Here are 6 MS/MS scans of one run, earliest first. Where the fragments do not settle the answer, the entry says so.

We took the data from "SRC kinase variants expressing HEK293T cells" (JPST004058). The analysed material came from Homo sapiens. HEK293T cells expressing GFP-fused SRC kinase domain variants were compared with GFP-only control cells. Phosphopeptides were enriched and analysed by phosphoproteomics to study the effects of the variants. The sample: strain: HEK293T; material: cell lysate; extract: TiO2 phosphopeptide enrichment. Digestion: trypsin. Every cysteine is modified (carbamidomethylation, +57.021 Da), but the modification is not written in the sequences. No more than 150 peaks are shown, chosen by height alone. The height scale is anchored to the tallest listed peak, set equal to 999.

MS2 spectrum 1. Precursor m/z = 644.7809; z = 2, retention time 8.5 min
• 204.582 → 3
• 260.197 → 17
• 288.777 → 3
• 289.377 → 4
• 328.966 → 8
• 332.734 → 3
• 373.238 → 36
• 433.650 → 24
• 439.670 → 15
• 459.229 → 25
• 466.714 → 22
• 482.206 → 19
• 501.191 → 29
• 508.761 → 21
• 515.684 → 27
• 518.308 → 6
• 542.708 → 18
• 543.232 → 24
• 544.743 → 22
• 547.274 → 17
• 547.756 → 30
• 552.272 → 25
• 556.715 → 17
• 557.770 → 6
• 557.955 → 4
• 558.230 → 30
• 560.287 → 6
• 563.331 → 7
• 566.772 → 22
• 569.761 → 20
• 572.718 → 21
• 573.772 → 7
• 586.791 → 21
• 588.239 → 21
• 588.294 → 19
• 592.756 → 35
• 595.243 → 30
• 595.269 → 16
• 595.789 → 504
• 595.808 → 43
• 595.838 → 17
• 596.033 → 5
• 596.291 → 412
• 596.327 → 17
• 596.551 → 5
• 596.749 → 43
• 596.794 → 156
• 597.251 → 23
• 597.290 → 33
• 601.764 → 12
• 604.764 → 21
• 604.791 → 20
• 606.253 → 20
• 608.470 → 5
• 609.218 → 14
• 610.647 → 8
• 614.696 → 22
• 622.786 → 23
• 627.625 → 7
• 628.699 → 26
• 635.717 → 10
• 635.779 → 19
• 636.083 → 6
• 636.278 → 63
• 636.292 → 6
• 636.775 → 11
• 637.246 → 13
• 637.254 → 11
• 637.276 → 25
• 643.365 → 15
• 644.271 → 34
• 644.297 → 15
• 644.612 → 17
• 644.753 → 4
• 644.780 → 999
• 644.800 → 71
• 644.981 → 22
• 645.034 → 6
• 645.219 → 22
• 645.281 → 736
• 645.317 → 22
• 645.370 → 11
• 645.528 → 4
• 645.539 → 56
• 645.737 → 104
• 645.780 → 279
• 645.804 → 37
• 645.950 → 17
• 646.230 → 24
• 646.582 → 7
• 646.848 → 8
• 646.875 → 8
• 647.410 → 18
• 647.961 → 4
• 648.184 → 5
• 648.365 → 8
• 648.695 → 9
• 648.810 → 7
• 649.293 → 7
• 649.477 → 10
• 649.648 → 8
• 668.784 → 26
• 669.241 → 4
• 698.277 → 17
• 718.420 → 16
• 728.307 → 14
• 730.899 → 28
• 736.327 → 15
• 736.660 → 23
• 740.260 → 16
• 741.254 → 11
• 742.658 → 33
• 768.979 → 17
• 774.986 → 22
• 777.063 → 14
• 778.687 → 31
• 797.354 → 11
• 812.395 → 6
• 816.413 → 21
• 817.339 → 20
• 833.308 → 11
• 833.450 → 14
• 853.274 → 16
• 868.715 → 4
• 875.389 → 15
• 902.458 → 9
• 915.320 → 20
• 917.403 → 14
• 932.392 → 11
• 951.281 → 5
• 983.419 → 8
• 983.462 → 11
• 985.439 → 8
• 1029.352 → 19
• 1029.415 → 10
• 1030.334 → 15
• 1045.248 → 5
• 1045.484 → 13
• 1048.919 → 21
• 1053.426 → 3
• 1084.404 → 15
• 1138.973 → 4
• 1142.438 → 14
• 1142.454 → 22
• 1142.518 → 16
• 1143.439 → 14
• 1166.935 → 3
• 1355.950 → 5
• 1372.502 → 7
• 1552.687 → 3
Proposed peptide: SSNS(ph)DRSTNLK
Chance of being right: 95%
Matched peaks: y2 260.20; y6 718.42; y7 833.45; b8 915.32; b9 1029.35; b10 1142.45; y7-NH3 816.41; y8-H3PO4 902.46; y8-NH3 983.42; y9-H3PO4++ 508.76; y10-H3PO4++ 552.27; y10-NH3++ 592.76; b8-H3PO4 817.34; p-H3PO4++ 595.79; p-H2O++ 635.78; p++ 644.78; internal RSTN 459.23

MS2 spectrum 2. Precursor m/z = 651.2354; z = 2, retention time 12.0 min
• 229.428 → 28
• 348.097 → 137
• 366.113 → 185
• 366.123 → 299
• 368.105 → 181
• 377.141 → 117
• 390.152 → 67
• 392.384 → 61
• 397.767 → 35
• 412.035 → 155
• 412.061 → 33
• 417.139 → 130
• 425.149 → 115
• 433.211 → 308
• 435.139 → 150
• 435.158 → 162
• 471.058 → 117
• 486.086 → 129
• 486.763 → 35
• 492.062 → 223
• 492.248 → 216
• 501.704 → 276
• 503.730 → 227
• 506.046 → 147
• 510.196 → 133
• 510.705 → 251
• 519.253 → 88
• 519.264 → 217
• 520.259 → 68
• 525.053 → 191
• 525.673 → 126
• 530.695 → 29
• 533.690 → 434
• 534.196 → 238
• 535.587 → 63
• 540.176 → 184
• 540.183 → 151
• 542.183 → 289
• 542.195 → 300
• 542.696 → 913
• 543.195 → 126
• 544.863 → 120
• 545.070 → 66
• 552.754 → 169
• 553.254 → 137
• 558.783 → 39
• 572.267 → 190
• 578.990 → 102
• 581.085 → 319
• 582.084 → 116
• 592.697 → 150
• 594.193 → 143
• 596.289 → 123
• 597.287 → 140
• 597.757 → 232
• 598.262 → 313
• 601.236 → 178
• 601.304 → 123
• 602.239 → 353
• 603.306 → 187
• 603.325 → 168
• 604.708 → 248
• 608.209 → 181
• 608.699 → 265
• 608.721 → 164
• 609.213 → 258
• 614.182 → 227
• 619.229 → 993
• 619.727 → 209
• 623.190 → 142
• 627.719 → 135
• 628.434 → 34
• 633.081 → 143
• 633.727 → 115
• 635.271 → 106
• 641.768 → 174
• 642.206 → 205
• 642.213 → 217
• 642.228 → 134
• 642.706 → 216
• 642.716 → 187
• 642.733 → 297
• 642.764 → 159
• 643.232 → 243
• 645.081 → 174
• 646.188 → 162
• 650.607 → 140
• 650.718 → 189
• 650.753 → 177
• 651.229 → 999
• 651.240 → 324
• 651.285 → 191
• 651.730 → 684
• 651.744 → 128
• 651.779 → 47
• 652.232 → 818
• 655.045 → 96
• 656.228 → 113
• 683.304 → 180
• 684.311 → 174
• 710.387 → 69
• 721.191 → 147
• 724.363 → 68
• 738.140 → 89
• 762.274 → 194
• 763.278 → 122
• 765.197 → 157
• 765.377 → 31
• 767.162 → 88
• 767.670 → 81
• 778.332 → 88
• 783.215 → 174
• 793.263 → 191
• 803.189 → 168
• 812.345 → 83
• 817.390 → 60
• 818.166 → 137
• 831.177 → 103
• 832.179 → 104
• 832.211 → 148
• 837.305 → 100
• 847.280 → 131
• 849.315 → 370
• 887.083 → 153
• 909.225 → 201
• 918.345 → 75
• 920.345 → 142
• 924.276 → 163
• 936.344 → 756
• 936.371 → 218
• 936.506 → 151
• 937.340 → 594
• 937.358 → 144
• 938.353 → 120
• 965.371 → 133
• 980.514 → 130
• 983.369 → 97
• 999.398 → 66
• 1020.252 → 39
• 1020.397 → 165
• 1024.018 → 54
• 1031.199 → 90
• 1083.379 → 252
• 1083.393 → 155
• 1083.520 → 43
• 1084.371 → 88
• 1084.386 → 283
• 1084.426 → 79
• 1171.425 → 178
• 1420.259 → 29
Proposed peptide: SMM(ox)SSY(ph)SAADR
Chance of being right: 99%
Matched peaks: y5 519.25; y6 762.27; y7 849.32; y8 936.34; y9 1083.38; y9++ 542.20; b3 366.11; b5 540.18; b6 783.22; y8-H2O 918.35; y9-CH4SO++ 510.20; y9-NH3++ 533.69; b4-H2O 435.14; b6-H2O 765.20; p-H3PO4++ 602.24; p-CH4SO++ 619.23; p-H2O++ 642.23; p-NH3++ 642.71; p++ 651.23; y9-NH3++ isotope 534.20; p-CH4SO++ isotope 619.73; p++ isotope 651.73; p++ 2nd isotope 652.23; y6 isotope 763.28; y8 isotope 937.34

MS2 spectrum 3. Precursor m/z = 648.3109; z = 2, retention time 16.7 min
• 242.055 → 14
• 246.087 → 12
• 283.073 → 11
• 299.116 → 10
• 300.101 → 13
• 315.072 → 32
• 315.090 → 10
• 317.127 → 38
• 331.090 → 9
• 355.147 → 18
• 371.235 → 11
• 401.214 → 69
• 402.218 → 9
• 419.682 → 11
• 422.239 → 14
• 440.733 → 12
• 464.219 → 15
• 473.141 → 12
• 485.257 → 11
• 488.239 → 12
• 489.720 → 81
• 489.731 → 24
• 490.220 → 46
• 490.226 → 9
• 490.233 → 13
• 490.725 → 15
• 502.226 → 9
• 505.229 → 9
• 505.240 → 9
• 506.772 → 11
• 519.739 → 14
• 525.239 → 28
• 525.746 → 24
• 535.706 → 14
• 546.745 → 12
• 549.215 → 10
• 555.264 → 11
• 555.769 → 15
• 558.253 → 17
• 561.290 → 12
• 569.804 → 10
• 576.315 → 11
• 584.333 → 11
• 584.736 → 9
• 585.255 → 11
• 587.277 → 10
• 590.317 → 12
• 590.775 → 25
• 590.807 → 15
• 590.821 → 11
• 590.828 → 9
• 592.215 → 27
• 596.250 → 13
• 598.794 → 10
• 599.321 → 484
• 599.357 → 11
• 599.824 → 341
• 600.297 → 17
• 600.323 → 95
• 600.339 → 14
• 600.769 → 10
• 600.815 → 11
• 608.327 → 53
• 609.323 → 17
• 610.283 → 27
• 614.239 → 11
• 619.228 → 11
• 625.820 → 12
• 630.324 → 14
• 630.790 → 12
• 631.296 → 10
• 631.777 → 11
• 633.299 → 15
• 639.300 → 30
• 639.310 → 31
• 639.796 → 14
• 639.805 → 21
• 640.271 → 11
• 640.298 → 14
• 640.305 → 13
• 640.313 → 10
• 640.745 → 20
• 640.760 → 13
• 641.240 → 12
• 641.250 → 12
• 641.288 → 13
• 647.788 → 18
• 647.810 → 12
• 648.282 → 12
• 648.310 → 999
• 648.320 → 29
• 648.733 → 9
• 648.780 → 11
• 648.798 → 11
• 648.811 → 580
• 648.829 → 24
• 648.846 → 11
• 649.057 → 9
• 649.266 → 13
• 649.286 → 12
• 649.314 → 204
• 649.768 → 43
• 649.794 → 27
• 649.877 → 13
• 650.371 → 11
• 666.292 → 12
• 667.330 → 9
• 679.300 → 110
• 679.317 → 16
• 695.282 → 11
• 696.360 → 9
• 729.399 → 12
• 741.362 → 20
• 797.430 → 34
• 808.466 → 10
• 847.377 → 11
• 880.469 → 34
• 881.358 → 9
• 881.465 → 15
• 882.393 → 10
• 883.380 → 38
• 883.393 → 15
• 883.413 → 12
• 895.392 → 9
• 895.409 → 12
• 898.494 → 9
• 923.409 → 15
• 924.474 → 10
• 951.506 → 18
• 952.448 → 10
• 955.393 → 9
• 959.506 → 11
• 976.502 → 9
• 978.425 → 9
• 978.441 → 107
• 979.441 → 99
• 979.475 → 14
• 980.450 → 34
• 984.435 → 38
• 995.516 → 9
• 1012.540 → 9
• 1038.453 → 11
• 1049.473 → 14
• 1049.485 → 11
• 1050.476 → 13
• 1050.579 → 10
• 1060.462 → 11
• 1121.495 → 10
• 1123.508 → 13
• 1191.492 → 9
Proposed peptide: SVAS(ph)LNRSPER
Chance of being right: 55%
Not ruled out: SVASLNRS(ph)PER 35%
Matched peaks for the leading candidate: y3 401.21; y4 488.24; y8 1038.45; y8++ 519.74; y9++ 555.26; b8 895.41; b10 1121.50; y6-NH3 741.36; y9-NH3++ 546.75; b8-H3PO4 797.43; p-H3PO4++ 599.32; p-H2O++ 639.30; p++ 648.31; y3 isotope 402.22; y9++ isotope 555.77; p-H3PO4++ isotope 599.82; p-H3PO4++ 2nd isotope 600.32; p-H2O++ isotope 639.80; p-H2O++ isotope 639.81; p-H2O++ 2nd isotope 640.30; p-H2O++ 2nd isotope 640.31

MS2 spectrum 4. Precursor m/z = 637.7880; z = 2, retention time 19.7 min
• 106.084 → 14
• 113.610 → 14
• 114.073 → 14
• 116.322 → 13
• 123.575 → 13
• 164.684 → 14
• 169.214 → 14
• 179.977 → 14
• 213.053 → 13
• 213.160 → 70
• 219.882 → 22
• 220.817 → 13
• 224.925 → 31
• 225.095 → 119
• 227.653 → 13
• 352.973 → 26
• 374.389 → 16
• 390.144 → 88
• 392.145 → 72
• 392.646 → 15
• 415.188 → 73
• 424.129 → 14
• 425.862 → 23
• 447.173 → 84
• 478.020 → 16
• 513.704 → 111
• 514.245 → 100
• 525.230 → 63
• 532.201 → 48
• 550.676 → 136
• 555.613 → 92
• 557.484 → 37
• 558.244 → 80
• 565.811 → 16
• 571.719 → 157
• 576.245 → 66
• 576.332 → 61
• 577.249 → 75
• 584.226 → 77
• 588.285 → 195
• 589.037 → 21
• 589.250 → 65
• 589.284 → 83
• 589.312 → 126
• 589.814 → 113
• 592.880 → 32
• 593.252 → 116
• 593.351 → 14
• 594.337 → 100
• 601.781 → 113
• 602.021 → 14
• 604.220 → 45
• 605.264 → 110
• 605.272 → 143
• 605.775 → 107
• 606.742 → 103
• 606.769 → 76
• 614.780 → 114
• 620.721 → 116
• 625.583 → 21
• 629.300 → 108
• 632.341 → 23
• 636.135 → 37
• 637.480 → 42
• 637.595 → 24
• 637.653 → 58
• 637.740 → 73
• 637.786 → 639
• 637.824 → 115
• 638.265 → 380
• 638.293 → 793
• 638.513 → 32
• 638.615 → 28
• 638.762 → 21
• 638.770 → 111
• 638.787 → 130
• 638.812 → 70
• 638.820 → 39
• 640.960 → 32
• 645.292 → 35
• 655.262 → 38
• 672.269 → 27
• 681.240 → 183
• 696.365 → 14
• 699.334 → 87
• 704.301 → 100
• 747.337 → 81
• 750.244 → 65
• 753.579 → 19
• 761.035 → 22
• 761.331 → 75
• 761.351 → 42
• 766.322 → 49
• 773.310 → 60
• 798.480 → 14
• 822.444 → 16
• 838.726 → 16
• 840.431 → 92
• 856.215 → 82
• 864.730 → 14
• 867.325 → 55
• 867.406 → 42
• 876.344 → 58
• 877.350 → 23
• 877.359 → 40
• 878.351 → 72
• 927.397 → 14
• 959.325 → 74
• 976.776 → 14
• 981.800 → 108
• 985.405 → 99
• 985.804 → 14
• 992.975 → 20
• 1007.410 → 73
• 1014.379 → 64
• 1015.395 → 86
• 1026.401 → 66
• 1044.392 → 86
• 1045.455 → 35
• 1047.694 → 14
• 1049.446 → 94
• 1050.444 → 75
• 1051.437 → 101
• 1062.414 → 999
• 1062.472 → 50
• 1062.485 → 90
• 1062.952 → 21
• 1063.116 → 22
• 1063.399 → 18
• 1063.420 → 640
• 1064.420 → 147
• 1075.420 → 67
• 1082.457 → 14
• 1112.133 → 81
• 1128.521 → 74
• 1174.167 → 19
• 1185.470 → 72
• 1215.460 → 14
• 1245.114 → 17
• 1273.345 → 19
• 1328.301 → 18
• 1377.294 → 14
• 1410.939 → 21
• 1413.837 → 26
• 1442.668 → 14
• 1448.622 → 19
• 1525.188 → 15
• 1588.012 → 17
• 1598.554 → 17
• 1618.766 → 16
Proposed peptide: VIGEDGQSVY(ph)K
Chance of being right: 99%
Matched peaks: y2 390.14; y4 576.25; y5 704.30; y6 761.33; y7 876.34; y9 1062.41; b2 213.16; b5 514.25; b7 699.33; y4-H2O 558.24; y9-H2O 1044.39; b9-H2O 867.41; p++ 637.79; p++ isotope 638.29; y7 isotope 877.35

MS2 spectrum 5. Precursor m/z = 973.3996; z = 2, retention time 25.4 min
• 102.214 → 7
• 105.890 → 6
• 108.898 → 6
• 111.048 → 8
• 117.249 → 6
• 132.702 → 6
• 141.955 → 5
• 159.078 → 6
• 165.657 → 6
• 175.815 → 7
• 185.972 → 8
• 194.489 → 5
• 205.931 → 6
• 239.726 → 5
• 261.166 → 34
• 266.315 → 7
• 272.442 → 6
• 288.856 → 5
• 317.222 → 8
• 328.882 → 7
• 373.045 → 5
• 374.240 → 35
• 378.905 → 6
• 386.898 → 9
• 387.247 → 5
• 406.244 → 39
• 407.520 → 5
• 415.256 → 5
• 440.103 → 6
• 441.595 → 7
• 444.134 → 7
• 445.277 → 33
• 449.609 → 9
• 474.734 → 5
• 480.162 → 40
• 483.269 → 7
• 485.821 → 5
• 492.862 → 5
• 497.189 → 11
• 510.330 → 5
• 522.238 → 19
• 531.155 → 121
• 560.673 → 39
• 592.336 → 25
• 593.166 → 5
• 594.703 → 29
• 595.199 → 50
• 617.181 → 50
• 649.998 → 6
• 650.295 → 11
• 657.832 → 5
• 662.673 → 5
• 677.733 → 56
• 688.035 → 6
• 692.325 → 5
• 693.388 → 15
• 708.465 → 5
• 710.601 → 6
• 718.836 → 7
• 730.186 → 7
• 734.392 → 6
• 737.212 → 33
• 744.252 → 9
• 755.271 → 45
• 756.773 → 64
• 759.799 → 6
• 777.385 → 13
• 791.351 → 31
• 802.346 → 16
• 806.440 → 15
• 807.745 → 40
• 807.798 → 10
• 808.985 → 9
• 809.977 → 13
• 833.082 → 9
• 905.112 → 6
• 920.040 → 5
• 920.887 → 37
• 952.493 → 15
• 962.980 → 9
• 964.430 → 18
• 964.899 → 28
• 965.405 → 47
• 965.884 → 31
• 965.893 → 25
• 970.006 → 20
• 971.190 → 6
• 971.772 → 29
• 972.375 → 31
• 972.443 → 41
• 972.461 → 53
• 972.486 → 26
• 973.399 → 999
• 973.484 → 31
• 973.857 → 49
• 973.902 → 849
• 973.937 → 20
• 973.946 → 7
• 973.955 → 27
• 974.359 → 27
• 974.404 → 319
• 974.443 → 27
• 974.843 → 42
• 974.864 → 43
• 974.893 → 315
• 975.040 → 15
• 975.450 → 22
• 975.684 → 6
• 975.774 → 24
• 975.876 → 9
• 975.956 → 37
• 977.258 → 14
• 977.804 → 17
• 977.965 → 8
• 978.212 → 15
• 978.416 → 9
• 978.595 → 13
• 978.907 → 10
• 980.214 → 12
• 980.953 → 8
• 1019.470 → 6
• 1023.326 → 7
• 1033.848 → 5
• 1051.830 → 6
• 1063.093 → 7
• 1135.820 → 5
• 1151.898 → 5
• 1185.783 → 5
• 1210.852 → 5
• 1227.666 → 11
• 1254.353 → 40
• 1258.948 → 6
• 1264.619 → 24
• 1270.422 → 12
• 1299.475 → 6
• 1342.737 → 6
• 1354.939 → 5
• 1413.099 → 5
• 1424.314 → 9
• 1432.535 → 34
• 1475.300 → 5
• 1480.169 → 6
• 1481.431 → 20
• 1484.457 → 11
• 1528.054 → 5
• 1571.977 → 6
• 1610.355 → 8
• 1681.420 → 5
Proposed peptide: VY(ph)HNQY(ph)STNSFALNK
Chance of being right: 55%
Not ruled out: VY(ph)HNQYS(ph)TNSFALNK 20%; VY(ph)HNQYSTNS(ph)FALNK 5%
Matched peaks for the leading candidate: y3 374.24; y4 445.28; y5 592.34; y13++ 802.35; b3 480.16; b10++ 677.73; p-NH3++ 964.90; p++ 973.40; p-NH3++ isotope 965.41; p++ isotope 973.90

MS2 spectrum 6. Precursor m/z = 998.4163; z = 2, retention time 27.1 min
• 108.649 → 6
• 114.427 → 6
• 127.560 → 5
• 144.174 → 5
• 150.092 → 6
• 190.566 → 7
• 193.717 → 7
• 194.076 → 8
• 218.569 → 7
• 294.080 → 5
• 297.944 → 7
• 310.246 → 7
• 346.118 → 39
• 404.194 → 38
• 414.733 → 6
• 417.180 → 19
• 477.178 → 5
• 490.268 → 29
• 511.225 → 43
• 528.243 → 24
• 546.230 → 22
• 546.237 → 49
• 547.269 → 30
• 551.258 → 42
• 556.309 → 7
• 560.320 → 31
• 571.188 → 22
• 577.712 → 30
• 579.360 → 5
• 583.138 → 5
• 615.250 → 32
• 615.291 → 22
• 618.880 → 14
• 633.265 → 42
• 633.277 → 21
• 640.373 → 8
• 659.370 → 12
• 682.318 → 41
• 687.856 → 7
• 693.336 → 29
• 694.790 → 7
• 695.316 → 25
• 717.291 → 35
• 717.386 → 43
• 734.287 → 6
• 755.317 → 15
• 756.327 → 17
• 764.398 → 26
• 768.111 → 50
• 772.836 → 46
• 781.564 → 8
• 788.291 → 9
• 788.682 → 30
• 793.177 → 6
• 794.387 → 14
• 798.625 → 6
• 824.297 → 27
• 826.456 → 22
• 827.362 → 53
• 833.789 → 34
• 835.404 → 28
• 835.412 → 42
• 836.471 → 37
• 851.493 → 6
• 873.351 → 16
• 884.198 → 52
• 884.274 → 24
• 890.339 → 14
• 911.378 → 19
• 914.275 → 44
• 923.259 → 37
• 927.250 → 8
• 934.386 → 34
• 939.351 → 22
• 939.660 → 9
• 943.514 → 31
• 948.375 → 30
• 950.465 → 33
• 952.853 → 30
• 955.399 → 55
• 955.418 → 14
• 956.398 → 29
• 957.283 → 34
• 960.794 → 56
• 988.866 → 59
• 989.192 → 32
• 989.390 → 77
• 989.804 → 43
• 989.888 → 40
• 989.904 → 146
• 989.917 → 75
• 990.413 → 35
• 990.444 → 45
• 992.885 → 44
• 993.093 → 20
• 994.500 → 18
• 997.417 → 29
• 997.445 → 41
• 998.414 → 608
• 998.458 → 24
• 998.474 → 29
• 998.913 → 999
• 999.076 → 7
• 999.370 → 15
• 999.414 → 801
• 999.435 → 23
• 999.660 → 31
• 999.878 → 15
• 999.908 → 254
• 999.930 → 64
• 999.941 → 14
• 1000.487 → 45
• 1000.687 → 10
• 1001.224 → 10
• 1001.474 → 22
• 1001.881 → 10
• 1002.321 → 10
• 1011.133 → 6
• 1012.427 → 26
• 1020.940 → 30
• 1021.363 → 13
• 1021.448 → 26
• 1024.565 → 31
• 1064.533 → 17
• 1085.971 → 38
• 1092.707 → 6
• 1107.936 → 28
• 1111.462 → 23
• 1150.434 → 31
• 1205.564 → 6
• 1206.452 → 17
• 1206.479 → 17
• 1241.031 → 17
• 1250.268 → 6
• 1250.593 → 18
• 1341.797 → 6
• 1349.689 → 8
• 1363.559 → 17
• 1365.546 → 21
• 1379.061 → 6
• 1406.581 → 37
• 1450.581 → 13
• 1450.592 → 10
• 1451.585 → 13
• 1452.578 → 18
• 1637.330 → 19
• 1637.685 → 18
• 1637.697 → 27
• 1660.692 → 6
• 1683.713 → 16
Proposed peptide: LSCGQSPYTET(ph)TTWER
Chance of being right: 15%
Not ruled out: LSCGQSPYTETTT(ph)WER 15%; LSCGQSPYTETT(ph)TWER 10%; LSCGQSPY(ph)TETTTWER 10%
Matched peaks for the leading candidate: y6 873.35; y10 1363.56; y11 1450.59; b5 546.24; b6 633.27; y11-NH3++ 717.29; p-NH3++ 989.90; p++ 998.41; p-NH3++ isotope 990.41; p++ isotope 998.91; p++ 2nd isotope 999.41; y11 isotope 1451.59; y11 2nd isotope 1452.58